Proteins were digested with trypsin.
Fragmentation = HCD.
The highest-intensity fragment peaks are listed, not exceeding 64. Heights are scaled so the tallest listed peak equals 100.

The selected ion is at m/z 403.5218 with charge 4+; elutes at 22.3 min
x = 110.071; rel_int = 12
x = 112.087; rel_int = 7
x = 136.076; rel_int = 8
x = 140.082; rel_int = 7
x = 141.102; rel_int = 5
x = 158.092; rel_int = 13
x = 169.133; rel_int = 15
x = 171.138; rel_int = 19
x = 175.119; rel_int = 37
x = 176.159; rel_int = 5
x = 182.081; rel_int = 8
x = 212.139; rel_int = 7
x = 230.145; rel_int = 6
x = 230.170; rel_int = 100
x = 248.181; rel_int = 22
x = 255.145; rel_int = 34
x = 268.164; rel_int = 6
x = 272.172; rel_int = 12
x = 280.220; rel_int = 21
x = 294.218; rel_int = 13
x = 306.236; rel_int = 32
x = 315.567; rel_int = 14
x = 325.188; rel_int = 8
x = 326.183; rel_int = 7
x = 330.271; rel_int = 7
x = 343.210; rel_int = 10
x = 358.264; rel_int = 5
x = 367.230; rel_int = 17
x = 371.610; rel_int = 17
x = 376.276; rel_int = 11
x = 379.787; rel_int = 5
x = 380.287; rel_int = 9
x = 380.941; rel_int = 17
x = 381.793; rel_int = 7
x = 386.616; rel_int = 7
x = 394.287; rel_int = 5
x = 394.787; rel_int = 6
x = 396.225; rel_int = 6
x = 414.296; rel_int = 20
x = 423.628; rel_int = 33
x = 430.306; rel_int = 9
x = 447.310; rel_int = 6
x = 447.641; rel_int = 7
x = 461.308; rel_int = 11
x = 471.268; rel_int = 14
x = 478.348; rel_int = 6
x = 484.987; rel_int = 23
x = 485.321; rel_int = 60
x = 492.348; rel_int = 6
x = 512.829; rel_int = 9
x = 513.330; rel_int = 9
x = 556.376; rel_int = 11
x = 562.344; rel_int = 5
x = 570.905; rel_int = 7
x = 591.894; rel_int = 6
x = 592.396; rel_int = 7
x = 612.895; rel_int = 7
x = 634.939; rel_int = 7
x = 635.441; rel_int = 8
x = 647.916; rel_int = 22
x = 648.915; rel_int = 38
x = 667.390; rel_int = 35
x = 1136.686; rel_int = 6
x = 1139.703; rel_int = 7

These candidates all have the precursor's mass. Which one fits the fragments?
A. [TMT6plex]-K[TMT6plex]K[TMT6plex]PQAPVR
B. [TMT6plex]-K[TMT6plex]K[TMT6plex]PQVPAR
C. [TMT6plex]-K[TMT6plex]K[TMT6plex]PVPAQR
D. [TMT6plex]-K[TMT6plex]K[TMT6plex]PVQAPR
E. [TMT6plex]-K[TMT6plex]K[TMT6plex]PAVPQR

D, namely [TMT6plex]-K[TMT6plex]K[TMT6plex]PVQAPR. Matches among the b and y ions: 5 for A, 8 for B, 8 for C, 13 for D and 5 for E.

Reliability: confident
Ions assigned: 230.170 cleaved tag | 175.119 y1 | 667.390 y6 | 255.145 y2-17 | 423.628 b5^3 | 380.941 b4^3 | 471.268 y4 | 315.567 b2^3 | 294.218 b1^2 | 158.092 y1-17 | 272.172 y2 | 343.210 y3 | 513.330 y7^2 iso1 | 512.829 y7^2 | 635.441 b5^2 iso1 | 325.188 int. PVQ | 447.641 b6^3 iso1 | 112.087 immonium R-17 | 326.183 y3-17 | 570.905 b4^2 | 634.939 b5^2 | 396.225 int. PVQA | 447.310 b6^3